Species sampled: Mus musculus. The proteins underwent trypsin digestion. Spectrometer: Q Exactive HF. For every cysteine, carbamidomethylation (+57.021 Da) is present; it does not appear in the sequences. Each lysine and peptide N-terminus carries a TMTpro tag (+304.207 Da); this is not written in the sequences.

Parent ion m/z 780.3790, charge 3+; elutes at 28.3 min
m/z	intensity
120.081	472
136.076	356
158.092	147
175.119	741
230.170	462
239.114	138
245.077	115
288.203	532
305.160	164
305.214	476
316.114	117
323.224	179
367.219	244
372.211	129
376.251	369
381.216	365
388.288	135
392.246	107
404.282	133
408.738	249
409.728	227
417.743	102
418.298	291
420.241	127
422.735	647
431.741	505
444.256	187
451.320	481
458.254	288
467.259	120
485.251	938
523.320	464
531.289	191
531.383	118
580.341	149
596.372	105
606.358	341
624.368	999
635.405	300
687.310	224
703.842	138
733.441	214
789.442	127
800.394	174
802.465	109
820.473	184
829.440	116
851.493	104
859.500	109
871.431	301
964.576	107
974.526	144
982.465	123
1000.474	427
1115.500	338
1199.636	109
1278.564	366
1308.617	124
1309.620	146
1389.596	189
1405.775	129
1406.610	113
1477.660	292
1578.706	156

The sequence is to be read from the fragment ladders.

The precursor's neutral mass is 2338.115 Da, given m/z 780.3790 and charge 3+.

y ions read from the C-terminal end; the starting point is water plus a proton (19.018):
y1 175.119: +156.101 = R
y3 485.251: +310.132 = maybe F + Y; order not shown
y5 687.310: +202.059 = maybe A + M, or D + S; order not shown
y6 800.394: +113.084 = L/I
y7 871.431: +71.037 = A
y8 1000.474: +129.043 = E
y9 1115.500: +115.026 = D
y10 1278.564: +163.064 = Y
y11 1406.610: +128.046 = Q
y12 1477.660: +71.050 = A
y13 1578.706: +101.046 = T
The whole peptide (MH+) lies 760.42 above the last y ion, matching unidentified residues

b-ion ladder, read starting at the N-terminus, from a single proton (1.007):
b1 376.251: +375.244 = A with the terminal +304.21
b2 523.320: +147.069 = F
b3 624.368: +101.048 = T

Joining the ladders at b 624.368 and y 1578.706: 137.06 = H

These steps get as far as AFTHTAQYDEAL[202.059][310.132]R, leaving the gaps open. L = Leu or Ile.

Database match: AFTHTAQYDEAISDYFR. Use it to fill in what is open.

Gap 202.059 -> SD (202.059)
Gap 310.132 -> YF (310.132)
Total: 2338.119 Da calculated, 2338.115 Da from the precursor.

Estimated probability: 99%
Assignments:
ion	m/z
F immonium	120.081
Y immonium	136.076
y1-NH3	158.092
y1	175.119
TH internal	239.114
DE internal	245.077
y2-NH3	305.160
whole tag	305.214
DEA internal	316.114
b4-H2O^2	372.211
b1	376.251
b4^2	381.216
b5-H2O^2	422.735
b5^2	431.741
b6-H2O^2	458.254
b6^2	467.259
y3	485.251
b2	523.320
b7^2	531.289
a3	596.372
b3-H2O	606.358
b3	624.368
y5	687.310
y6	800.394
y7	871.431
y8-H2O	982.465
y8	1000.474
y9	1115.500
y10	1278.564
y11-NH3	1389.596
y11	1406.610
y12	1477.660
y13	1578.706